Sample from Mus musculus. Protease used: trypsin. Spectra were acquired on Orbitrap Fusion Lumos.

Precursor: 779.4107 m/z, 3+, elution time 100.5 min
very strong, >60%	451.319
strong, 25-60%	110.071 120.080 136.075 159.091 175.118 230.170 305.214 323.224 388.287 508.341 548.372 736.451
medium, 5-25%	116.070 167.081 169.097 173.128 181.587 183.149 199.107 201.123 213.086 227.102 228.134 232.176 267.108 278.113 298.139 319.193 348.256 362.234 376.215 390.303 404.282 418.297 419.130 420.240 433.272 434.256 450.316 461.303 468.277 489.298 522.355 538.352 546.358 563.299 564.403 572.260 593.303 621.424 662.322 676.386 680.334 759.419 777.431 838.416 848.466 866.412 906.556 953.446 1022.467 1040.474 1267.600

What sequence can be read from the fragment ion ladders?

The precursor appears at m/z 779.4107 with charge 3+; its neutral mass is 2335.210 Da.

Reading from the C-terminal end, the y series starts at water plus a proton (19.018):
y1 451.319: +432.301 = K(+304.21)
y2 508.341: +57.022 = G
y3 621.424: +113.083 = L/I
y4 736.451: +115.027 = D
y6 906.556: +170.105 = a mass that would fit A + V, or G + L/I
Step from the last y ion to MH+: 1429.66 = unidentified residues

b series from the N-terminal end, starting value H+ (1.007):
b1 433.272: +432.265 = Q with the terminal +304.21
b2 593.303: +160.031 = C(+57.02)
b3 680.334: +87.031 = S
b4 866.412: +186.078 = W
b5 953.446: +87.034 = S
b6 1040.474: +87.028 = S
b8 1267.600: +227.126 = a mass that would fit A + R, or L/I + N, or Q + V

Across the two ladders, b 1267.600 to the complement of y 906.556: 163.07 = Y

These steps get as far as [TMTpro]-QC[Carbamidomethyl]SWSS<227.126>Y<170.105>DLGK[TMTpro], leaving the gaps open. Read L as L or I.

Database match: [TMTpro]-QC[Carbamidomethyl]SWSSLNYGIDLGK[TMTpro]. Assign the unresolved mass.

- LN: calculated 227.127, observed 227.126
- GI: calculated 170.106, observed 170.105
The whole peptide comes to 2335.213 Da, against 2335.210 measured.

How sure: 0.99
Fragment matches:
y1	451.319
y2	508.341
y3	621.424
y4	736.451
y6	906.556
b1	433.272
b2	593.303
b3	680.334
b4	866.412
b5	953.446
b6	1040.474
b8	1267.600
b3-H2O	662.322
b6-H2O	1022.467
a4	838.416
immonium Y	136.075
immonium W	159.091
whole tag	305.214